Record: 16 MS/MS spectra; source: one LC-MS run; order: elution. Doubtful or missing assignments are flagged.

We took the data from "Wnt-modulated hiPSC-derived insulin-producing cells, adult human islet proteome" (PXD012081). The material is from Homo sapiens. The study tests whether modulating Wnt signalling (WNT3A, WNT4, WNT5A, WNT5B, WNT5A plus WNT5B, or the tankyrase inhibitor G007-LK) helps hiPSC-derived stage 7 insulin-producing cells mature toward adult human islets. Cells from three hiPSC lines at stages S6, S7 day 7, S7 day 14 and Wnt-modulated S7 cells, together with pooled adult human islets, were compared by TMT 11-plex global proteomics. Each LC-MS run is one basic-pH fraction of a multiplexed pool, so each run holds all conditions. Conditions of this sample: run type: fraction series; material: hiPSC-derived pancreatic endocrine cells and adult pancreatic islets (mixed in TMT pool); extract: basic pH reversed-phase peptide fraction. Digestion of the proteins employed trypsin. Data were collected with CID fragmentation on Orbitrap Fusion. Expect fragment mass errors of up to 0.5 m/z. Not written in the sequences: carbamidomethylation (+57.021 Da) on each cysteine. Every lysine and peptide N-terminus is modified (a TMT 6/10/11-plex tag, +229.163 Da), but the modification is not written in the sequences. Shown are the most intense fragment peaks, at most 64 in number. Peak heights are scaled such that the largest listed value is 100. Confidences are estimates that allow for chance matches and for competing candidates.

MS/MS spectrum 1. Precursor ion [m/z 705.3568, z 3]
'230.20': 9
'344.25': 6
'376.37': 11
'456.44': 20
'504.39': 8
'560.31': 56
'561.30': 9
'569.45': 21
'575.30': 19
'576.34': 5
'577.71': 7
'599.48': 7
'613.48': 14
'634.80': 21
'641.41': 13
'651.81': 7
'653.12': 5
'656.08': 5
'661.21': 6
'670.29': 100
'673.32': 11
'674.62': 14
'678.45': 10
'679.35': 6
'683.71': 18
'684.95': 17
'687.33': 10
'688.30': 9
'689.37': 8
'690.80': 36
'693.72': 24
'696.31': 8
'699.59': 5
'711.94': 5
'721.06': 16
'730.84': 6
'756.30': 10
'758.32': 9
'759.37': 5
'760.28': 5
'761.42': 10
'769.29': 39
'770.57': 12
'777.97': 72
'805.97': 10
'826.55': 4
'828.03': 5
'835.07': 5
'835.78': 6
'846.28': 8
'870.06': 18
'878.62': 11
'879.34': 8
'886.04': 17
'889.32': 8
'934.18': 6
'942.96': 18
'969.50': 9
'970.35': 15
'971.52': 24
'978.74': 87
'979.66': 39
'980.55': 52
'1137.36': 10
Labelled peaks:
376.37	y1
504.39	y2
575.30	y3
674.62	y4
569.45	y8^2+
634.80	y9^2+
678.45	y10^2+
777.97	y12^2+
886.04	y14^2+
344.25	b1
560.31	b3
846.28	b6
613.48	b9^2+
670.29	b10^2+
721.06	b11^2+
770.57	b12^2+
805.97	b13^2+
870.06	b14^2+
826.55	y13-H2O^2+
711.94	b11-H2O^2+
761.42	b12-H2O^2+
699.59	precursor-H2O^3+
561.30	b3 M+1
576.34	y3 M+1
Best candidate: NTDQASMPENTVAQK with a sodium ion in place of a proton (+21.982 Da); the site is not settled
How sure: probable

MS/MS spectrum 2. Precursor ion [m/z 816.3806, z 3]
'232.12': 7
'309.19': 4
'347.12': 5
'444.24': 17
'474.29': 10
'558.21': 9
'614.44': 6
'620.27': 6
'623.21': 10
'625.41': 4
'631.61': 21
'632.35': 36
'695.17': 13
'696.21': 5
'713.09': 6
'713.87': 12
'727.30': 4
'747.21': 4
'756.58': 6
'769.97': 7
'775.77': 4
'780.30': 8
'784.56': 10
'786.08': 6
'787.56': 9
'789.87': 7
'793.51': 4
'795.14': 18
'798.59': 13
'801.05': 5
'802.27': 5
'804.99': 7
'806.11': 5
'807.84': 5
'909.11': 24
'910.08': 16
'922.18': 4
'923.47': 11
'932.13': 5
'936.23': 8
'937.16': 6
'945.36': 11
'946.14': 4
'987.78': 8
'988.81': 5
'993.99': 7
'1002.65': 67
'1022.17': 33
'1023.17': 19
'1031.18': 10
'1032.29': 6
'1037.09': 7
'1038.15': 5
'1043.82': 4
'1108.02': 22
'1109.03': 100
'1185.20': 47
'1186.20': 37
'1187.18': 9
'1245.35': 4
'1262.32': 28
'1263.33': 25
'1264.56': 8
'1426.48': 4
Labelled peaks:
347.12	y3
444.24	y4
558.21	y5
695.17	y6
936.23	y8
1037.09	y9
1262.32	y11
631.61	y11^2+
713.09	y12^2+
769.97	y13^2+
780.30	b5
909.11	b6
1022.17	b7
1185.20	b8
945.36	b14^2+
1002.65	b15^2+
1245.35	y11-NH3
747.21	b11-H2O^2+
623.21	y11-NH3^2+ or y11-H2O^2+
696.21	y6 M+1
910.08	b6 M+1
1023.17	b7 M+1
1038.15	y9 M+1
1186.20	b8 M+1
1263.33	y11 M+1
Best candidate: DMGSCEIYPQTIQHNPN(+0.98)GR
How sure: probable

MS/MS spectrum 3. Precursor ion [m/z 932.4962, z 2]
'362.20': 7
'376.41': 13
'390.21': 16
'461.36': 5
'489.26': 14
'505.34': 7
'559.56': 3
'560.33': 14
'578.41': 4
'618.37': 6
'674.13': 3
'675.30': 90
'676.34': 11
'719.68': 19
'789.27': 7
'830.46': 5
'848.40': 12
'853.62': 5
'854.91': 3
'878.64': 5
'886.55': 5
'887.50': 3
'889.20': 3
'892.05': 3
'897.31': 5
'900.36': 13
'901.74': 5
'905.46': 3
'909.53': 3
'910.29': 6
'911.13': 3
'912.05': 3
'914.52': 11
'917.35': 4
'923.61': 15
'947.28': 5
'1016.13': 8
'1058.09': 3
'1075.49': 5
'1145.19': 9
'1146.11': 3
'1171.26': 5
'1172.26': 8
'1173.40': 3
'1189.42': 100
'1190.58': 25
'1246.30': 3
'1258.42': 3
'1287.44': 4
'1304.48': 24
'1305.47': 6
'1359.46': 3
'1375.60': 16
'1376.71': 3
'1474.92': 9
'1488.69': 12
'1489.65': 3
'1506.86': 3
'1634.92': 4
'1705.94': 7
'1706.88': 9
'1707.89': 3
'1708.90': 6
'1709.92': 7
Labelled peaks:
376.41	y1
505.34	y2
618.37	y3
719.68	y4
848.40	y5
1075.49	y7
1189.42	y8
1304.48	y9
1375.60	y10
1474.92	y11
390.21	b1
489.26	b2
560.33	b3
675.30	b4
789.27	b5
917.35	b6
1359.46	b10
1488.69	b11
830.46	y5-H2O
900.36	b6-NH3
362.20	a1
461.36	a2
923.61	precursor-H2O^2+
676.34	b4 M+1
1190.58	y8 M+1
1305.47	y9 M+1
1376.71	y10 M+1
1489.65	b11 M+1
Best candidate: CVAN(+0.98)NQVETLEK
How sure: possible
Not ruled out: CVANN(+0.98)QVETLEK (possible)
Too few site-determining ions to place the modification firmly.

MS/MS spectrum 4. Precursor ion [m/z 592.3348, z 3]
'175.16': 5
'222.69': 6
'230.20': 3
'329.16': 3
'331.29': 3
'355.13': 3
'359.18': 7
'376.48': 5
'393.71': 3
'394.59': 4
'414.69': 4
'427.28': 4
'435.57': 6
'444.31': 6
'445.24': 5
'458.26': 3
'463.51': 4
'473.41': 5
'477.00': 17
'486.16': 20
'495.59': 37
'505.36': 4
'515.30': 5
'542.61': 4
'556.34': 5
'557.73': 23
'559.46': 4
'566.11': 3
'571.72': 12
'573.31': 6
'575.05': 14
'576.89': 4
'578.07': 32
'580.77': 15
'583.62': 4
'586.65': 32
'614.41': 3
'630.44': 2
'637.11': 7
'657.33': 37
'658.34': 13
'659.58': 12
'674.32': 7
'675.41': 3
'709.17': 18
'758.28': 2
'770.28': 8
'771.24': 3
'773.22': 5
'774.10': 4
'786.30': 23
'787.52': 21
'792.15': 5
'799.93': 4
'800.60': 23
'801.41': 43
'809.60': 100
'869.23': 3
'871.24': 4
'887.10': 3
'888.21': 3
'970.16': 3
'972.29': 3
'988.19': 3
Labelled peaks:
175.16	y1
444.31	y3
573.31	y4
674.32	y5
495.59	y8^2+
709.17	y13^2+
359.18	b1
458.26	b2
515.30	b3
657.33	b5
786.30	b6
801.41	b13^2+
427.28	y3-NH3
556.34	y4-NH3
586.65	precursor-H2O^3+
658.34	b5 M+1
675.41	y5 M+1
Best candidate: EVGAAETTLTELRR
How sure: confident

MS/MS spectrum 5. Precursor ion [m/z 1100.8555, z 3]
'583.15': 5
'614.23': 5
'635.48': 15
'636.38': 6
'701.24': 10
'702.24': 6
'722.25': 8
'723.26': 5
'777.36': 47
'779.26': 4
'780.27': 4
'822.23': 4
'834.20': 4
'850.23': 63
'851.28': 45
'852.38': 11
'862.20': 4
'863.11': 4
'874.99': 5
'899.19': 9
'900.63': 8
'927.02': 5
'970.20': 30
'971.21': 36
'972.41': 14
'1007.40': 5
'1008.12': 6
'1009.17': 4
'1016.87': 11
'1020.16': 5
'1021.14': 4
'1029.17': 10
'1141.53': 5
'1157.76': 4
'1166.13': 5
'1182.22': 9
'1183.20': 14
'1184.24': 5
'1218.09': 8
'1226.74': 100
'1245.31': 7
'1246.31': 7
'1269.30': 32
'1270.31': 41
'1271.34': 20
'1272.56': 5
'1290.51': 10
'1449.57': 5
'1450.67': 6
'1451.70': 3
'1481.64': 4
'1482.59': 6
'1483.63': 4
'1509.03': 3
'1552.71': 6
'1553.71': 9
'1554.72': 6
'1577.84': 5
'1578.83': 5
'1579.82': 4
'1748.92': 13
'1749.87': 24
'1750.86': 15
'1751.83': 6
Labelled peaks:
614.23	y6
701.24	y7
970.20	y10
1269.30	y13
635.48	y13^2+
1552.71	y16
862.20	y18^2+
1290.51	y27^2+
722.25	b6
779.26	b7
850.23	b8
1245.31	b12
1449.57	b14
1748.92	b17
874.99	b17^2+
1016.87	b20^2+
1166.13	b23^2+
1007.40	b20-H2O^2+
851.28	b8 M+1
Best candidate: GPP(+15.99)GPAGAP(+15.99)GPQGFQGNPGEP(+15.99)GEP(+15.99)GVSGPMGPR
How sure: unlikely

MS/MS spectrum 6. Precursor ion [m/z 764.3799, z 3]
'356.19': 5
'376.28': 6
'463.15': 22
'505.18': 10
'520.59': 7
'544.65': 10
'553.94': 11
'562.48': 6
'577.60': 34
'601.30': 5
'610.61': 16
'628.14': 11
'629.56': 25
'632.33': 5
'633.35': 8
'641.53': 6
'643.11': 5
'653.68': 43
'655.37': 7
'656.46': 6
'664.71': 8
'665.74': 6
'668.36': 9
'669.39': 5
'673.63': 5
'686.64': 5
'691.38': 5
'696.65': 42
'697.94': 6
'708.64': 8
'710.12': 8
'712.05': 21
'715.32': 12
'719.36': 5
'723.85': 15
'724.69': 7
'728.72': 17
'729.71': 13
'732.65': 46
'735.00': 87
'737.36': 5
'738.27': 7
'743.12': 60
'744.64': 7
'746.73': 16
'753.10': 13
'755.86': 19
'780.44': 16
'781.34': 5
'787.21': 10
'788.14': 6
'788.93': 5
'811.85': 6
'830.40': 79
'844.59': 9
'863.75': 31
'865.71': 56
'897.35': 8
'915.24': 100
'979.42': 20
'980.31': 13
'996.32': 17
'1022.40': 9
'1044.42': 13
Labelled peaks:
463.15	y4
633.35	y6
628.14	y12^2+
753.10	y14^2+
787.21	b6
655.37	b11^2+
723.85	b12^2+
780.44	b13^2+
830.40	b14^2+
865.71	b15^2+
577.60	b15^3+
915.24	b16^2+
610.61	b16^3+
979.42	b17^2+
653.68	b17^3+
1044.42	b18^2+
696.65	b18^3+
735.00	b19^3+
553.94	b14^3+ or b9-H2O^2+
788.14	b6 M+1
Best candidate: CGSGPVHISGQHLVAVEEDA
How sure: confident

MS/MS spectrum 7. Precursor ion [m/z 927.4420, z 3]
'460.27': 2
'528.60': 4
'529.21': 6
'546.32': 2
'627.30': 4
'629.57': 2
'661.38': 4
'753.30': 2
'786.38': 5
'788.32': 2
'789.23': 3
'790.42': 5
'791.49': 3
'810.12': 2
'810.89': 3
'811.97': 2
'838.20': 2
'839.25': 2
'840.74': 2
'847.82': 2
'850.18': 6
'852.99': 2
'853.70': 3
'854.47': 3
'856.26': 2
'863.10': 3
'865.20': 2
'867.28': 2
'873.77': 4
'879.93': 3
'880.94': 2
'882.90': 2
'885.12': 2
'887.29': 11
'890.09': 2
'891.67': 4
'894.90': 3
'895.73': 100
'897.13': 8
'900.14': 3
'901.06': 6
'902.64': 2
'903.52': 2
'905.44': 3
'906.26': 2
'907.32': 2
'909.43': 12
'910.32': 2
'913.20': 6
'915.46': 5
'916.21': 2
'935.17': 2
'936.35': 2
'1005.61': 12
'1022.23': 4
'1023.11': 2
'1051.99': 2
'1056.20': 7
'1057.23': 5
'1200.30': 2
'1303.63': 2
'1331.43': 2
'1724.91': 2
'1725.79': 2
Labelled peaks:
789.23	y7
1056.20	y10
528.60	y10^2+
1200.30	y12
879.93	y18^2+
935.17	b6
1022.23	b7
853.70	b15-H2O^2+
907.32	a6
1023.11	b7 M+1
1057.23	y10 M+1
Best candidate: LQSTEFSPSGSETGSPGLQN(+0.98)GEGQR
How sure: probable

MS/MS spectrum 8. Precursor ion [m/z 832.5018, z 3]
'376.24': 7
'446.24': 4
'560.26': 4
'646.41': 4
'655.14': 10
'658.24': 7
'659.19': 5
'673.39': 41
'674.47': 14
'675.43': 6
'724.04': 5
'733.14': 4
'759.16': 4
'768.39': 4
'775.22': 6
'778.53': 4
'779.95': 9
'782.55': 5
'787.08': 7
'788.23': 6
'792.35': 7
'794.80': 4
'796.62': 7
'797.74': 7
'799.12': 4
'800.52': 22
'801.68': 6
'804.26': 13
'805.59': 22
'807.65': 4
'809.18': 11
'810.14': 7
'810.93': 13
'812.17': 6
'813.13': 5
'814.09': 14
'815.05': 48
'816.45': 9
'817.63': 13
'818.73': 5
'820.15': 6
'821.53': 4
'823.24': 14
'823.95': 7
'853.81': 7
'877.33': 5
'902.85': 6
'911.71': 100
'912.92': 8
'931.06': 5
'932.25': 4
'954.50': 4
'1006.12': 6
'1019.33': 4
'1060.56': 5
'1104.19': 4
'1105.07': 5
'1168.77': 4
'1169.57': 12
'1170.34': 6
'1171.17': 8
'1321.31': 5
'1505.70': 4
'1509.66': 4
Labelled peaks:
376.24	y1
673.39	y4
954.50	y15^2+
655.14	b7^2+
804.26	b10^2+
911.71	b12^2+
1169.57	y9-NH3
674.47	y4 M+1
Best candidate: KLERPPETPTVDPTVK via the M+1 peak
How sure: confident

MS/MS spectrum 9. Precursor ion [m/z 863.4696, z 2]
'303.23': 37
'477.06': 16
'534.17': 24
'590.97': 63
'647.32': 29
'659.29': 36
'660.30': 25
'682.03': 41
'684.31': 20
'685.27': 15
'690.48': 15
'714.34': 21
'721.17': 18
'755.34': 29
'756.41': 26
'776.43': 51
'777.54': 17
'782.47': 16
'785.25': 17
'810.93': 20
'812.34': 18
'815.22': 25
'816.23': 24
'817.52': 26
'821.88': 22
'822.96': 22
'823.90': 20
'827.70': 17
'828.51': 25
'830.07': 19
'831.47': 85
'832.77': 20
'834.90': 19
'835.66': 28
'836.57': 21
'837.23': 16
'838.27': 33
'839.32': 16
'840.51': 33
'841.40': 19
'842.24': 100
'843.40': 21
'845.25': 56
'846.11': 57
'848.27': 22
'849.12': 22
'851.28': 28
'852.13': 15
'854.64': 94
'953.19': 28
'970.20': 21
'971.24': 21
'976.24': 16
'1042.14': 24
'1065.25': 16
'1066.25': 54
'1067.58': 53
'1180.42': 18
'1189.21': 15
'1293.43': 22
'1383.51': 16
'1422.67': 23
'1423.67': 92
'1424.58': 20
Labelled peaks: nothing assigned
Best candidate: unassigned

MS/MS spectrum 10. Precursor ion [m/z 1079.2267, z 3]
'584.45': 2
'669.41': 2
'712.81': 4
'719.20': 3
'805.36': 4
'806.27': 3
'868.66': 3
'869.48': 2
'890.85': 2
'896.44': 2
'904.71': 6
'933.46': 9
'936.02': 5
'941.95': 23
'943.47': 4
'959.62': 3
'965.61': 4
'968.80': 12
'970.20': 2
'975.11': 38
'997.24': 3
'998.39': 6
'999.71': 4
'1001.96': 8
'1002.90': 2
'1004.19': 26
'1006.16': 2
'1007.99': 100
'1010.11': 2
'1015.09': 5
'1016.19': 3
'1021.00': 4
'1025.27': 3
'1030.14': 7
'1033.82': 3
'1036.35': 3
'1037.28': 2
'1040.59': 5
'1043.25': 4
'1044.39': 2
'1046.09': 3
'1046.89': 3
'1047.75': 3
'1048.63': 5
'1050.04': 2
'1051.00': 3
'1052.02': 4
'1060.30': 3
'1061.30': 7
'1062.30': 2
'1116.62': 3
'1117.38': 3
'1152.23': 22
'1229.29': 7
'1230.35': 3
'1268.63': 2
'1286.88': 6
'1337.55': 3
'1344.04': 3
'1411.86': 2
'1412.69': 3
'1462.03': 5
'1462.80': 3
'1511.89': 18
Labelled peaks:
933.46	y9
1004.19	y10
1268.63	y26^2+
1337.55	b12
1152.23	b22^2+
941.95	b27^3+
975.11	b28^3+
1007.99	b29^3+
968.80	b18^2+ or b28-H2O^3+
Best candidate: RVASGPSPGEGISPQSAQAPQAPGDNHVVPV
How sure: confident

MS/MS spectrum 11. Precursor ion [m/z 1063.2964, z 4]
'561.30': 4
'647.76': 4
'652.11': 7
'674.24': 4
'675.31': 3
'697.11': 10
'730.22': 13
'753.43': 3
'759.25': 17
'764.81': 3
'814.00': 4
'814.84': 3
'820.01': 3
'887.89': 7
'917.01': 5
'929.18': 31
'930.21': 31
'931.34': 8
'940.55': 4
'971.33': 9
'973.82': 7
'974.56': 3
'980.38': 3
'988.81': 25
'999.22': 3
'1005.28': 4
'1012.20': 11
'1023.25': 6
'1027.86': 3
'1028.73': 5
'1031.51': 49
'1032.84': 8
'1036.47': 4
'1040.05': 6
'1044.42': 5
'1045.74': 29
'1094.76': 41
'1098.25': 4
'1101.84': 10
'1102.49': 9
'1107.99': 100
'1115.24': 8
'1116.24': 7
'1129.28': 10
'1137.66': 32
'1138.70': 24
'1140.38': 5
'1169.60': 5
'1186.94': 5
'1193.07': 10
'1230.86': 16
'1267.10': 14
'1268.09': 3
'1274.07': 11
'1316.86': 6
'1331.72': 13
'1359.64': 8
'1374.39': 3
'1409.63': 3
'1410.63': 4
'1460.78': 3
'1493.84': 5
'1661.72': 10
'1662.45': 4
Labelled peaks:
561.30	y4
929.18	y8
1331.72	y12
940.55	y17^2+
988.81	y18^2+
1032.84	y19^2+
652.11	b6^2+
814.00	b10^2+
971.33	b14^2+
1137.66	b17^2+
1374.39	b21^2+
1012.20	b24^3+
1661.72	b27^2+
1107.99	b27^3+
1230.86	b31^3+
1274.07	b32^3+
1359.64	b34^3+
1193.07	y33^3+ or b30^3+
Best candidate: KSATVKPGAVGAGEFVSPCESGDN(+0.98)TGEPSALEEQR
How sure: possible
Not ruled out: KSATVKPGAVGAGEFVSPCESGDNTGEPSALEEQR via the M+1 peak (unlikely); KSATVKPGAVGAGEFVSPCESGDNTGEPSALEEQ(+0.98)R (unlikely)

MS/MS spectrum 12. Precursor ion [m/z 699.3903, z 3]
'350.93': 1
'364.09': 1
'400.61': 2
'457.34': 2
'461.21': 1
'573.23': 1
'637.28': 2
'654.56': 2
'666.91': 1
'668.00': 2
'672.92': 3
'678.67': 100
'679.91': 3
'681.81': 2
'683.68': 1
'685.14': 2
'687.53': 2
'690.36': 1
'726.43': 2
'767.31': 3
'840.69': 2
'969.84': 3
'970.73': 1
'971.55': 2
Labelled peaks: nothing assigned
Best candidate: unknown

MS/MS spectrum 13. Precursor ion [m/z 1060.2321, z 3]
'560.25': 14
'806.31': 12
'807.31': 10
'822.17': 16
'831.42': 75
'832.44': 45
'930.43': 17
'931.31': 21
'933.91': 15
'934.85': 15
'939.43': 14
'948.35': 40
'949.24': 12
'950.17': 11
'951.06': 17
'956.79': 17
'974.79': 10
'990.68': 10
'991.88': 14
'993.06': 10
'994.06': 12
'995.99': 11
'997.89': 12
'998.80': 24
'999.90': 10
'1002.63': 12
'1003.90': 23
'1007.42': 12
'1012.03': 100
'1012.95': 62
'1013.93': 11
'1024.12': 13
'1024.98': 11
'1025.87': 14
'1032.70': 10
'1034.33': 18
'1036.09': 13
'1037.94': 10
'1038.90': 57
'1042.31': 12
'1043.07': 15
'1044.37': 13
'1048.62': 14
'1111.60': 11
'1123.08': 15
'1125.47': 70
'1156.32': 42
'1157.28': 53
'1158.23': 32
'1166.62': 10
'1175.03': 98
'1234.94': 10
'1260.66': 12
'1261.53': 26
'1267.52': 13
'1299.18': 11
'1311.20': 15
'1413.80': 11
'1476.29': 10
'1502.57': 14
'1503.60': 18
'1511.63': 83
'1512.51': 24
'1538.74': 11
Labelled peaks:
831.42	y6
930.43	y7
1156.32	y9
1123.08	y16^2+
1260.66	y18^2+
806.31	b5
948.35	b12^2+
1012.03	b13^2+
1125.47	b15^2+
1175.03	b16^2+
1267.52	y10-NH3
1261.53	b9-H2O
560.25	y3 or b3
832.44	y6 M+1
Best candidate: SNEVFQESEEEKQPEVPSSLAK
How sure: likely

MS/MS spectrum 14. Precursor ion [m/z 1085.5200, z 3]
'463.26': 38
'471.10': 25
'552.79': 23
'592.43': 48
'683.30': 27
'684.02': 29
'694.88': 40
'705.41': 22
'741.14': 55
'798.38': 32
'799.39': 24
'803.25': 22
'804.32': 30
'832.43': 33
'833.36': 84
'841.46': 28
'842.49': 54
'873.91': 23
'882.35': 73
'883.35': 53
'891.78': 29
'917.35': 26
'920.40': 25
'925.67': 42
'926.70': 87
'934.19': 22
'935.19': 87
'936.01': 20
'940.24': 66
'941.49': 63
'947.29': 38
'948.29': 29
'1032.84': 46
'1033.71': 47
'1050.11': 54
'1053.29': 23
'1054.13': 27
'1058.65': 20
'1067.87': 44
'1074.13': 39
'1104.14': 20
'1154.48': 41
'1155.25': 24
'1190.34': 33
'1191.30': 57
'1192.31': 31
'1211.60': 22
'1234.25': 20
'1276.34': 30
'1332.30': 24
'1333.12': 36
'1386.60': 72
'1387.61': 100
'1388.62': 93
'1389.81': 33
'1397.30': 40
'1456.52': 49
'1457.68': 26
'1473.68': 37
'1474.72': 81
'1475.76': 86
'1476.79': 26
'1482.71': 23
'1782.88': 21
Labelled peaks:
463.26	y2
592.43	y3
705.41	y4
833.36	y5
947.29	y6
1190.34	y8
1386.60	y10
1473.68	y11
804.32	b5
552.79	b7^2+
684.02	b9^2+
798.38	b11^2+
891.78	b13^2+
935.19	b14^2+
1032.84	b16^2+
1154.48	b18^2+
1211.60	b19^2+
1332.30	b21^2+
1058.65	y7-H2O
471.10	b6^2+ or b3-H2O
948.29	y6 M+1
Best candidate: DSGQ(+0.98)WHYFDDNSVSPVNENQIESK
How sure: likely
Not ruled out: DSGQWHYFDDN(+0.98)SVSPVNENQIESK (unlikely)
Too few site-determining ions to place the modification firmly.

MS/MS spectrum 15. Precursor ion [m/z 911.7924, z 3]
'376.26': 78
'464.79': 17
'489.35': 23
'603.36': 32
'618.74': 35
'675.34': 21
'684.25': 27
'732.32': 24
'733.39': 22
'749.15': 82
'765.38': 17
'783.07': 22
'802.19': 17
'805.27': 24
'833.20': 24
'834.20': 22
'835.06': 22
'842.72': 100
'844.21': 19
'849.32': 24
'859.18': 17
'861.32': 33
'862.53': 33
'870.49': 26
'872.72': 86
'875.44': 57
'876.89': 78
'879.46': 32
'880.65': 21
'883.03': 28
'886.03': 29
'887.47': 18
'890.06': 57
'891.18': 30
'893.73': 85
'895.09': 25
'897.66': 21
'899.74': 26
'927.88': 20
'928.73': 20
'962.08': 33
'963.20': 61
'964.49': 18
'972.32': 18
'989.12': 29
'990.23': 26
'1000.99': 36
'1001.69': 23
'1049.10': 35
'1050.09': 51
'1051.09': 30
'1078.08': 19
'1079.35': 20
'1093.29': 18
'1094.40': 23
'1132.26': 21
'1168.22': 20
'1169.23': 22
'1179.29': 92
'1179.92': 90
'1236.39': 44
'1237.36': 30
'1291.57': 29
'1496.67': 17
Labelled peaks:
376.26	y1
489.35	y2
603.36	y3
732.32	y4
861.32	y5
842.72	y12^2+
886.03	y13^2+
835.06	b5
963.20	b7
1050.09	b8
872.72	b14^2+
1001.69	b16^2+
1179.29	b19^2+
972.32	y6-NH3
927.88	b15-H2O^2+
1051.09	b8 M+1
Best candidate: N(+0.98)CGCLGASPNLEQLQEENLK
How sure: possible
Not ruled out: NCGCLGASPN(+0.98)LEQLQEENLK (unlikely); NCGCLGASPNLEQLQEEN(+0.98)LK (unlikely); NCGCLGASPNLEQLQEENLK via the M+1 peak (unlikely)

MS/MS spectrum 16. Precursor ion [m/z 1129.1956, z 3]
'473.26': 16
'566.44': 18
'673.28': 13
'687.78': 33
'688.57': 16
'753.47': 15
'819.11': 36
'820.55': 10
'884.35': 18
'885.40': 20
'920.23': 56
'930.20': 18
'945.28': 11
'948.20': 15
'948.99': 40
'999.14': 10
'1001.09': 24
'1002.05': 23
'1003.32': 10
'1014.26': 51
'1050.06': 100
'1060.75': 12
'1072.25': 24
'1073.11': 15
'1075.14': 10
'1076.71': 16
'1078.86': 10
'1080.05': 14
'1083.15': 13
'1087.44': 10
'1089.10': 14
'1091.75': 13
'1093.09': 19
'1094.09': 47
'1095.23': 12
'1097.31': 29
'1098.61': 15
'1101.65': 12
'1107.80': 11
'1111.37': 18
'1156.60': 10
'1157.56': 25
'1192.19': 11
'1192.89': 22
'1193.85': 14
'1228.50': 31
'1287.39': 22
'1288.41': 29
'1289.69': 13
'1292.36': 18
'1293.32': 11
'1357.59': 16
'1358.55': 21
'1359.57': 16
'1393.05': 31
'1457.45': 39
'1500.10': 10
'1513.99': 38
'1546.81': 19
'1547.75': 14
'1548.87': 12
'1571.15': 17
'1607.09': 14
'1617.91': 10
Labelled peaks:
673.28	y6
930.20	y8
1001.09	y9
1072.25	y10
1287.39	y12
945.28	b4
566.44	b6^2+
819.11	b10^2+
920.23	b12^2+
948.99	b13^2+
1014.26	b14^2+
1050.06	b15^2+
1157.56	b17^2+
1192.89	b18^2+
1228.50	b19^2+
1292.36	b20^2+
1393.05	b22^2+
1457.45	b23^2+
1513.99	b24^2+
473.26	y4 or b4^2+
1358.55	y13 or b8-NH3
1073.11	y10 M+1
Best candidate: KQDDADQ(+0.98)DMMMAGMASQAAQEAEINAR
How sure: unlikely
Not ruled out: KQDDADQDMMMAGMASQAAQEAEINAR via the M+1 peak (unlikely); KQDDADQDMMMAGMASQ(+0.98)AAQEAEINAR (unlikely); KQ(+0.98)DDADQDMMMAGMASQAAQEAEINAR (unlikely)